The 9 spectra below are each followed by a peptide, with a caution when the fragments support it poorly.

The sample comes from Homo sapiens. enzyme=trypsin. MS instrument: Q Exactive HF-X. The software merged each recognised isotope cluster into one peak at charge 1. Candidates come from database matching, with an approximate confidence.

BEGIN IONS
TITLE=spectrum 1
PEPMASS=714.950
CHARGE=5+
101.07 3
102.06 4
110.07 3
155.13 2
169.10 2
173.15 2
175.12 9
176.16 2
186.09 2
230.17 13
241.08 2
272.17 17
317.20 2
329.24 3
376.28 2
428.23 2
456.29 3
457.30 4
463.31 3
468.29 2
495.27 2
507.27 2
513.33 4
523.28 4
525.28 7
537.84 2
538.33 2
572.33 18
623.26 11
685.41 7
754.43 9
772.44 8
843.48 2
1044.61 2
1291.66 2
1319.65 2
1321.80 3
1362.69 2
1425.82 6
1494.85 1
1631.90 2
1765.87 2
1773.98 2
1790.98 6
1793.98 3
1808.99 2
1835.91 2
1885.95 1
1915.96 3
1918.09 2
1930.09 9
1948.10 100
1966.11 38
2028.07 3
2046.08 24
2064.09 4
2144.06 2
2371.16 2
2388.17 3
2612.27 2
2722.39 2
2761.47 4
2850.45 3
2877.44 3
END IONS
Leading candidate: [TMT6plex]-VQDLSAGGQGSLTDSGPERRPEGPGAQAPSS[Phospho]PR
Confidence: likely
Also possible: [TMT6plex]-VQDLSAGGQGSLTDSGPERRPEGPGAQAPS[Phospho]SPR [long shot]
Species: Homo sapiens
Fragment matches, assuming the first:
| m/z | ion |
|---|---|
| 101.07 | immonium Q |
| 102.06 | immonium E |
| 175.12 | y1 |
| 186.09 | int(AGG) |
| 230.17 | cleaved tag |
| 272.17 | y2 |
| 329.24 | b1 |
| 428.23 | y4-H3PO4 |
| 457.30 | b2 |
| 525.28 | y5-H3PO4 |
| 572.33 | b3 |
| 623.26 | y5 |
| 685.41 | b4 |
| 754.43 | b5-H2O |
| 772.44 | b5 |
| 843.48 | b6 |
| 2388.17 | y24-H3PO4 |
| 2877.44 | b27 |

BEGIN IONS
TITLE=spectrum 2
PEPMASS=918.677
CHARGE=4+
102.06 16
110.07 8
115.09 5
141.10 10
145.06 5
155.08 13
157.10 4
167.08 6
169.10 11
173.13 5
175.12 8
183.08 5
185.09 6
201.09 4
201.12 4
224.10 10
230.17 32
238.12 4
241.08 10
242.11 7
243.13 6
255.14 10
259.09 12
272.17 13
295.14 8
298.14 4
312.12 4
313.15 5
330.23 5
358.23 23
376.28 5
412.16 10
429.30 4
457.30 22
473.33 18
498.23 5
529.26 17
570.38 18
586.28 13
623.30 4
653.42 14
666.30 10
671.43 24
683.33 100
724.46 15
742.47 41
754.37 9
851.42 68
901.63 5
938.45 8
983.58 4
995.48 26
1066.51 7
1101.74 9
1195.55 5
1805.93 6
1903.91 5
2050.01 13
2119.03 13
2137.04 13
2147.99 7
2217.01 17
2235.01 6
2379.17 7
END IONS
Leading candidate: [TMT6plex]-QVLTAPGSAGQPRS[Phospho]EDEDSLEEAGSPAPGPC[Carbamidomethyl]PR
Confidence: toss-up
Also possible: [TMT6plex]-QVLTAPGS[Phospho]AGQPRSEDEDSLEEAGSPAPGPC[Carbamidomethyl]PR [toss-up]
Species: Homo sapiens
Fragment matches, assuming the first:
| m/z | ion |
|---|---|
| 102.06 | immonium E |
| 141.10 | int(AP-CO) |
| 145.06 | int(GS) |
| 155.08 | int(PG) |
| 157.10 | int(SP-CO) |
| 167.08 | int(SP-H2O) |
| 169.10 | int(AP) |
| 173.13 | int(SL-CO) |
| 175.12 | y1 |
| 183.08 | int(EA-H2O) |
| 185.09 | int(SP) |
| 201.09 | int(EA) |
| 201.12 | int(SL) |
| 224.10 | int(PGS-H2O) |
| 230.17 | cleaved tag |
| 241.08 | int(EE-H2O) |
| 242.11 | int(PGS) |
| 243.13 | int(LE) |
| 259.09 | int(EE) |
| 272.17 | y2 |
| 313.15 | int(APGS) |
| 330.23 | a1 |
| 358.23 | b1 |
| 412.16 | int(PGPC[Carbamidomethyl]) |
| 429.30 | a2 |
| 457.30 | b2 |
| 498.23 | int(PGSAGQ) |
| 529.26 | y4 |
| 570.38 | b3 |
| 586.28 | y5 |
| 653.42 | b4-H2O |
| 666.30 | y6-NH3 |
| 671.43 | b4 |
| 683.33 | y6 |
| 724.46 | b5-H2O |
| 742.47 | b5 |
| 754.37 | y7 |
| 851.42 | y8 |
| 938.45 | y9 |
| 983.58 | b8 |
| 995.48 | y10 |
| 1066.51 | y11 |
| 1195.55 | y12 |
| 1805.93 | b16-H3PO4 |
| 1903.91 | b16 |
| 2050.01 | b18-H3PO4 |
| 2137.04 | b19-H3PO4 |
| 2147.99 | b18 |
| 2217.01 | b19-H2O |
| 2235.01 | b19 |
| 2379.17 | b21-H3PO4 |

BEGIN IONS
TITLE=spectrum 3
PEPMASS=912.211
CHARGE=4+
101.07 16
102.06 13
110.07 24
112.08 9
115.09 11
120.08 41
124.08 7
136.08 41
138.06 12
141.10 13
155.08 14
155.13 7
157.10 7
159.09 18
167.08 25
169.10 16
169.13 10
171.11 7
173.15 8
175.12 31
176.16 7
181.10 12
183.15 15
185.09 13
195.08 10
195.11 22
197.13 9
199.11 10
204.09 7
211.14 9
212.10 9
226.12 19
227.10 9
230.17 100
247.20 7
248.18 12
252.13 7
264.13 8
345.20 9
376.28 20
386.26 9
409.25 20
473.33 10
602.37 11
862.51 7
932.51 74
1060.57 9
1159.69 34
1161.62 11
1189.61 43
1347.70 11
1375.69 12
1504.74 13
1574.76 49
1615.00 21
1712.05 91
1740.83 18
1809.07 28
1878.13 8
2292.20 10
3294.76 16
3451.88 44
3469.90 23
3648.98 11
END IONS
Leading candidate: [TMT6plex]-DK[TMT6plex]DDQEWES[Phospho]PS[Phospho]PPK[TMT6plex]PTVFISGVIAR
Confidence: very likely
Explained intensity: 39%
Species: Homo sapiens
Fragment matches:
| m/z | ion |
|---|---|
| 101.07 | immonium Q |
| 102.06 | immonium E |
| 120.08 | immonium F |
| 159.09 | immonium W |
| 175.12 | y1 |
| 230.17 | cleaved tag |
| 345.20 | b1 |
| 409.25 | b3 2+ |
| 602.37 | y6 |
| 862.51 | y8 |
| 932.51 | b4 |
| 1060.57 | b5 |
| 1159.69 | y11 |
| 1161.62 | a6 |
| 1189.61 | b6 |
| 1347.70 | a7 |
| 1375.69 | b7 |
| 1504.74 | b8 |

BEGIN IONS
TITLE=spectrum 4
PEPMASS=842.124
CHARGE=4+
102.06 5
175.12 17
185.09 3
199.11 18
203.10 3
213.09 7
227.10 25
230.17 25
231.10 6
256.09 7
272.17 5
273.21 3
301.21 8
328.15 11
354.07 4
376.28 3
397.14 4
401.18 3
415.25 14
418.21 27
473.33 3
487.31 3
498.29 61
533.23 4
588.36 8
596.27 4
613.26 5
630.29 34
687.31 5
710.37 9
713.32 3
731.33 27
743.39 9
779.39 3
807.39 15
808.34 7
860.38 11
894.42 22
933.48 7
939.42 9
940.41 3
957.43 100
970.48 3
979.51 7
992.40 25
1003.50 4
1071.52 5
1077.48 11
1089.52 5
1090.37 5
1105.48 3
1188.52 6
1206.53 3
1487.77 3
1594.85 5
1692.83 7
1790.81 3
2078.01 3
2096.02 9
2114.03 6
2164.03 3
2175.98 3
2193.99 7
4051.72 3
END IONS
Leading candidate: [TMT6plex]-ANT[Phospho]PDS[Phospho]DITEK[TMT6plex]TEDSSVPETPDNER
Confidence: near certain
Explained intensity: 75%
Species: Homo sapiens
Fragment matches:
| m/z | ion |
|---|---|
| 102.06 | immonium E |
| 175.12 | y1 |
| 185.09 | int(PD-CO) |
| 199.11 | int(TP) |
| 203.10 | int(TE-CO) |
| 213.09 | int(PD) |
| 227.10 | int(PE) |
| 230.17 | cleaved tag |
| 231.10 | int(TE) |
| 273.21 | a1 |
| 301.21 | b1 |
| 328.15 | int(PET) |
| 401.18 | y3-NH3 |
| 415.25 | b2 |
| 418.21 | y3 |
| 487.31 | int(EK[TMT6plex]) |
| 498.29 | b3-H3PO4 |
| 533.23 | y4 |
| 588.36 | int(TEK[TMT6plex]) |
| 596.27 | b3 |
| 613.26 | y5-NH3 |
| 630.29 | y5 |
| 710.37 | b5-H3PO4 |
| 713.32 | y6-H2O |
| 731.33 | y6 |
| 808.34 | b5 |
| 860.38 | y7 |
| 939.42 | y8-H2O |
| 940.41 | y8-NH3 |
| 957.43 | y8 |
| 992.40 | b7-H3PO4 |
| 1090.37 | b7 |
| 1105.48 | b8-H3PO4 |
| 1206.53 | b9-H3PO4 |
| 1692.83 | b11-H3PO4 |
| 1790.81 | b11 |

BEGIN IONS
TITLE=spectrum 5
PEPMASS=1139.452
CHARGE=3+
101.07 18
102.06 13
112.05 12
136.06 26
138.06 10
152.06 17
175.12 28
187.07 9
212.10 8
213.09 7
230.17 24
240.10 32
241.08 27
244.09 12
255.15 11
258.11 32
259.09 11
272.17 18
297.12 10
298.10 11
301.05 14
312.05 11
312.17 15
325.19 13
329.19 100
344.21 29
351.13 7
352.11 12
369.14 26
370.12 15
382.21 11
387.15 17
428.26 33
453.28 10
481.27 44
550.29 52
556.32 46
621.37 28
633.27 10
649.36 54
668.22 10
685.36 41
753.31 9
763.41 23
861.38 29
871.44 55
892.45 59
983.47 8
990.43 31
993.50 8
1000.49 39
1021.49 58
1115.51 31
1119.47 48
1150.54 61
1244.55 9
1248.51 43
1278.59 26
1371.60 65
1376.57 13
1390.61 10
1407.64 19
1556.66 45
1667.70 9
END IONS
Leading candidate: [TMT6plex]-NHS[Phospho]VNEEEQEEQGEGS[Phospho]EDEWEQVGPR
Confidence: near certain
Explained intensity: 81%
Species: Homo sapiens
Fragment matches:
| m/z | ion |
|---|---|
| 101.07 | immonium Q |
| 102.06 | immonium E |
| 175.12 | y1 |
| 187.07 | int(GE) |
| 230.17 | cleaved tag |
| 240.10 | int(EQ-H2O) |
| 241.08 | int(EE-H2O) |
| 244.09 | int(NE) |
| 255.15 | y2-NH3 |
| 258.11 | int(EQ) |
| 259.09 | int(EE) |
| 272.17 | y2 |
| 312.17 | y3-NH3 |
| 325.19 | b4-H3PO4 2+ |
| 329.19 | y3 |
| 344.21 | b1 |
| 369.14 | int(EEQ-H2O) |
| 382.21 | b5-H3PO4 2+ |
| 387.15 | int(EEQ) |
| 428.26 | y4 |
| 453.28 | a2 |
| 481.27 | b2 |
| 550.29 | b3-H3PO4 |
| 556.32 | y5 |
| 649.36 | b4-H3PO4 |
| 685.36 | y6 |
| 753.31 | b10 2+ |
| 763.41 | b5-H3PO4 |
| 861.38 | b5 |
| 871.44 | y7 |
| 892.45 | b6-H3PO4 |
| 990.43 | b6 |
| 1000.49 | y8 |
| 1021.49 | b7-H3PO4 |
| 1115.51 | y9 |
| 1119.47 | b7 |
| 1150.54 | b8-H3PO4 |
| 1244.55 | y10 |
| 1248.51 | b8 |
| 1278.59 | b9-H3PO4 |
| 1376.57 | b9 |
| 1407.64 | b10-H3PO4 |
| 1556.66 | y14-H3PO4 |

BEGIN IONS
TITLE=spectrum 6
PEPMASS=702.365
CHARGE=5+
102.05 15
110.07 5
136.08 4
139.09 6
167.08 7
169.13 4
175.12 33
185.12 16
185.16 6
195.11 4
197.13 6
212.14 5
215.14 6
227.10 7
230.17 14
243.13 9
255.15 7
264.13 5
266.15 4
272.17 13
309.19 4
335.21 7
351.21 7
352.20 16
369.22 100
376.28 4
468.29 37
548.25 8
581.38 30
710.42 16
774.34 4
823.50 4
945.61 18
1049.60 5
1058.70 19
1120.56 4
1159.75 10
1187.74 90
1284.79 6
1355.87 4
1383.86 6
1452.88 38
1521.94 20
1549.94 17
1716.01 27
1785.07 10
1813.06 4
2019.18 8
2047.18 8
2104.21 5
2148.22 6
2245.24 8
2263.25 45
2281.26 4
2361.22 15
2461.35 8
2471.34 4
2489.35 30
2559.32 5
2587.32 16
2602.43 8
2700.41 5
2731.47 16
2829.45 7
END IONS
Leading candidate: [TMT6plex]-SLTGK[TMT6plex]LEPVS[Phospho]PPS[Phospho]PPHTDPELELVPPR
Confidence: toss-up
Also possible: [TMT6plex]-SLTGK[TMT6plex]LEPVS[Phospho]PPSPPHT[Phospho]DPELELVPPR [long shot]; [TMT6plex]-SLTGK[TMT6plex]LEPVSPPS[Phospho]PPHT[Phospho]DPELELVPPR [long shot]
Species: Homo sapiens
Fragment matches, assuming the first:
| m/z | ion |
|---|---|
| 102.05 | immonium E |
| 110.07 | immonium H |
| 169.13 | int(PV-CO) |
| 175.12 | y1 |
| 185.12 | y3 2+ |
| 195.11 | int(PP) |
| 197.13 | int(PV) |
| 215.14 | int(LT) |
| 227.10 | int(EP) |
| 230.17 | cleaved tag |
| 243.13 | int(LE) |
| 255.15 | y2-NH3 |
| 272.17 | y2 |
| 351.21 | y3-H2O |
| 352.20 | y3-NH3 |
| 369.22 | y3 |
| 468.29 | y4 |
| 548.25 | int(PPHTD) |
| 581.38 | y5 |
| 710.42 | y6 |
| 823.50 | y7 |
| 945.61 | b5 |
| 1049.60 | y9 |
| 1058.70 | b6 |
| 1159.75 | a7 |
| 1187.74 | b7 |
| 1284.79 | b8 |
| 1355.87 | a9 |
| 1383.86 | b9 |
| 1452.88 | b10-H3PO4 |
| 1549.94 | b11-H3PO4 |
| 2361.22 | b18-H3PO4 |
| 2587.32 | b20-H3PO4 |
| 2700.41 | b21-H3PO4 |
| 2829.45 | b22-H3PO4 |

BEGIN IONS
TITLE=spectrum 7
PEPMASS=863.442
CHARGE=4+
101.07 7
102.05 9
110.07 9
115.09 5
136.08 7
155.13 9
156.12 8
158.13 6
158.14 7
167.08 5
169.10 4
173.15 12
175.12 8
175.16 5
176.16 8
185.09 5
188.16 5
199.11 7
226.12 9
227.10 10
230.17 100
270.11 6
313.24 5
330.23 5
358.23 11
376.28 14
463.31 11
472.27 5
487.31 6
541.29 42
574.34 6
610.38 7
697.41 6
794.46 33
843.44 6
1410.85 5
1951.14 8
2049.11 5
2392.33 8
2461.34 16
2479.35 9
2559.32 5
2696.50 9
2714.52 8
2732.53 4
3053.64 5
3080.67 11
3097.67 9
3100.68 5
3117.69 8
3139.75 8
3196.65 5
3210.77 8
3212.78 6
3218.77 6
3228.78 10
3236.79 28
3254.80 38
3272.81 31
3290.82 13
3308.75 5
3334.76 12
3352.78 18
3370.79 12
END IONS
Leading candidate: [TMT6plex]-QNS[Phospho]PAGNK[TMT6plex]ENIK[TMT6plex]PNETS[Phospho]PSFSK[TMT6plex]
Confidence: likely
Also possible: [TMT6plex]-QNS[Phospho]PAGNK[TMT6plex]ENIK[TMT6plex]PNET[Phospho]SPSFSK[TMT6plex] [long shot]
Species: Homo sapiens
Fragment matches, assuming the first:
| m/z | ion |
|---|---|
| 101.07 | immonium Q |
| 102.05 | immonium E |
| 226.12 | int(PAG) |
| 230.17 | cleaved tag |
| 330.23 | a1 |
| 358.23 | b1 |
| 376.28 | y1 |
| 463.31 | y2 |
| 472.27 | b2 |
| 541.29 | b3-H3PO4 |
| 610.38 | y3 |
| 697.41 | y4 |
| 794.46 | y5 |
| 1951.14 | b12-H3PO4 |
| 2049.11 | b12 |
| 2392.33 | b16-H3PO4 |
| 2559.32 | b17-H3PO4 |
| 2714.52 | y19-H3PO4 |

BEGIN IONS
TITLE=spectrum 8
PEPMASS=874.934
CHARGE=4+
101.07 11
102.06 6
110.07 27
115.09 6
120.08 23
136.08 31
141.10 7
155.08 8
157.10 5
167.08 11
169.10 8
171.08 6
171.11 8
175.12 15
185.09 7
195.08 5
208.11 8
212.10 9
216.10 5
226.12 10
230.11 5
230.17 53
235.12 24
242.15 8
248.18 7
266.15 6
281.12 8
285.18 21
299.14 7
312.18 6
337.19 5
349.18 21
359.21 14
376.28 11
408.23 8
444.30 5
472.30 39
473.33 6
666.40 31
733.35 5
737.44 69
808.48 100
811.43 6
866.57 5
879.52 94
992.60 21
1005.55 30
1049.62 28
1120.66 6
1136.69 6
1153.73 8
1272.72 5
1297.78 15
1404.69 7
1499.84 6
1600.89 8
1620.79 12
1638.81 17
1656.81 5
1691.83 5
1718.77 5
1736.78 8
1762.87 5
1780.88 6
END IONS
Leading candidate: [TMT6plex]-ELPPAAAIGATSLVAAPHS[Phospho]SSSS[Phospho]PSK[TMT6plex]DSSR
Confidence: long shot
Also possible: [TMT6plex]-ELPPAAAIGATS[Phospho]LVAAPHSSSSS[Phospho]PSK[TMT6plex]DSSR [long shot]; [TMT6plex]-ELPPAAAIGATSLVAAPHSS[Phospho]SSS[Phospho]PSK[TMT6plex]DSSR [long shot]; [TMT6plex]-ELPPAAAIGATSLVAAPHSSS[Phospho]SS[Phospho]PSK[TMT6plex]DSSR [long shot]
Fragment matches, assuming the first:
| m/z | ion |
|---|---|
| 102.06 | immonium E |
| 110.07 | immonium H |
| 141.10 | int(PA-CO) |
| 157.10 | int(PS-CO) |
| 167.08 | int(PS-H2O) |
| 169.10 | int(PA) |
| 171.11 | int(IG) |
| 175.12 | y1 |
| 185.09 | int(PS) |
| 212.10 | int(GAT-H2O) |
| 230.11 | int(GAT) |
| 230.17 | cleaved tag |
| 235.12 | int(PH) |
| 242.15 | int(AIG) |
| 266.15 | int(PPA) |
| 337.19 | int(PPAA) |
| 349.18 | y3 |
| 359.21 | b1 |
| 408.23 | int(PPAAA) |
| 444.30 | a2 |
| 472.30 | b2 |
| 666.40 | b4 |
| 737.44 | b5 |
| 808.48 | b6 |
| 879.52 | b7 |
| 992.60 | b8 |
| 1005.55 | y7 |
| 1049.62 | b9 |
| 1120.66 | b10 |
| 1736.78 | y14-H3PO4 |

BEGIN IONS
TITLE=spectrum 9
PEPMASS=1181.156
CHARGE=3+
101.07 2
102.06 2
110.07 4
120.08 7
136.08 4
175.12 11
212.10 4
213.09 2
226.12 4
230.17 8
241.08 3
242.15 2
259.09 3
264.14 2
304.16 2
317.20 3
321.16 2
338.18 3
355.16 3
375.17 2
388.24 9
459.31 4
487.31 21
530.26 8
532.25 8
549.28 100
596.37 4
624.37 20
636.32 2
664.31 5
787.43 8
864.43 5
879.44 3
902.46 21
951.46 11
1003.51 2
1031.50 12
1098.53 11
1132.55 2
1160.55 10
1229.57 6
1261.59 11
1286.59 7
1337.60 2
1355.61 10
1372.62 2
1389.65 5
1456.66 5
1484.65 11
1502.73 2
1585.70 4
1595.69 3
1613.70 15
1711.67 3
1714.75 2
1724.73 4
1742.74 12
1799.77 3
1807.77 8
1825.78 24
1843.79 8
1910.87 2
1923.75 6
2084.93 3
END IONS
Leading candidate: [TMT6plex]-SAVHYDEES[Phospho]GS[Phospho]EEETLQYFSTVDPNYR
Confidence: very likely
Also possible: [TMT6plex]-SAVHYDEES[Phospho]GSEEET[Phospho]LQYFSTVDPNYR [long shot]
Explained intensity: 71%
Species: Homo sapiens
Fragment matches, assuming the first:
| m/z | ion |
|---|---|
| 101.07 | immonium Q |
| 102.06 | immonium E |
| 110.07 | immonium H |
| 120.08 | immonium F |
| 136.08 | immonium Y |
| 175.12 | y1 |
| 212.10 | int(PN) |
| 213.09 | int(DP) |
| 230.17 | cleaved tag |
| 241.08 | int(EE-H2O) |
| 242.15 | int(LQ) |
| 259.09 | int(EE) |
| 317.20 | b1 |
| 321.16 | y2-NH3 |
| 338.18 | y2 |
| 375.17 | int(PNY) |
| 388.24 | b2 |
| 459.31 | a3 |
| 487.31 | b3 |
| 532.25 | y4-NH3 |
| 549.28 | y4 |
| 596.37 | a4 |
| 624.37 | b4 |
| 664.31 | y5 |
| 787.43 | b5 |
| 864.43 | y7 |
| 902.46 | b6 |
| 951.46 | y8 |
| 1003.51 | a7 |
| 1031.50 | b7 |
| 1098.53 | y9 |
| 1132.55 | a8 |
| 1160.55 | b8 |
| 1229.57 | b9-H3PO4 |
| 1261.59 | y10 |
| 1286.59 | b10-H3PO4 |
| 1372.62 | y11-NH3 |
| 1389.65 | y11 |
| 1502.73 | y12 |
| 1711.67 | b13-H3PO4 |